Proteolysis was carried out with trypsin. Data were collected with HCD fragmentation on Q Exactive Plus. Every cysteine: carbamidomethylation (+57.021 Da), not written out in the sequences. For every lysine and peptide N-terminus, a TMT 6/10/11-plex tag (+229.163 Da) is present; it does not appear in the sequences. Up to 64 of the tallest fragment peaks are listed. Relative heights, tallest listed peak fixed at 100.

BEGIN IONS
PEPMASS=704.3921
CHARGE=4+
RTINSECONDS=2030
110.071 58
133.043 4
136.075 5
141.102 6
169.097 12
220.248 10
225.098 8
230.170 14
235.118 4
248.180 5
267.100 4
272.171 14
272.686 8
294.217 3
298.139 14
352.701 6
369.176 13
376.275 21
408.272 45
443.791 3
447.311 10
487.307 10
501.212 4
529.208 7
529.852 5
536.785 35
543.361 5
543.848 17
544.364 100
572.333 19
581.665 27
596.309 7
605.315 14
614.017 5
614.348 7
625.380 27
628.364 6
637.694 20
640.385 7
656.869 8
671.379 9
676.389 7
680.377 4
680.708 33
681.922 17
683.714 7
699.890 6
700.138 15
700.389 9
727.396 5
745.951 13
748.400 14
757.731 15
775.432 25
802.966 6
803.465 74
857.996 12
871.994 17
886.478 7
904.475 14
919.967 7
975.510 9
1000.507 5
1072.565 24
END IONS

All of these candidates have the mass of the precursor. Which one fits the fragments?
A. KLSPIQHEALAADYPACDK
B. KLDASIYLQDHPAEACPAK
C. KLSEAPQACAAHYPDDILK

B: KLDASIYLQDHPAEACPAK. Looking at matched b and y ions, we get 3 for A, 27 for B and 2 for C.

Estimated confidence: very strong
Matched peaks: {"y3": 544.364, "b10(2+)": 803.465, "imm. H": 110.071, "b3(2+)": 408.272, "y8(2+)": 536.785, "b14(3+)": 680.708, "b11(3+)": 581.665, "b7(2+)": 625.380, "y5": 775.432, "y8": 1072.565, "y1": 376.275, "b13(3+)": 637.694, "b6(2+)": 543.848, "b8(2+)": 681.922, "b11(2+)": 871.994, "precursor-17(4+)": 700.138, "b16(3+)": 757.731, "int. PAE": 298.139, "y6": 904.475, "whole tag": 230.170, "y9(2+)": 605.315, "b9(2+)": 745.951, "int. PAEA": 369.176, "int. PA": 169.097, "y2": 447.311, "b5(2+)": 487.307, "precursor-17(4+) iso1": 700.389, "y7": 975.510, "y3(2+)": 272.686, "int. PAEAC": 529.208, "y9-18(2+)": 596.309, "b12(3+) iso1": 614.348, "int. PA-28": 141.102, "precursor-18(4+)": 699.890, "y4(2+)": 352.701, "b12(3+)": 614.017, "y16(2+)": 1000.507, "imm. Y": 136.075, "int. HP": 235.118, "imm. C(cam)": 133.043, "b1(2+)": 294.217, "b4(2+)": 443.791}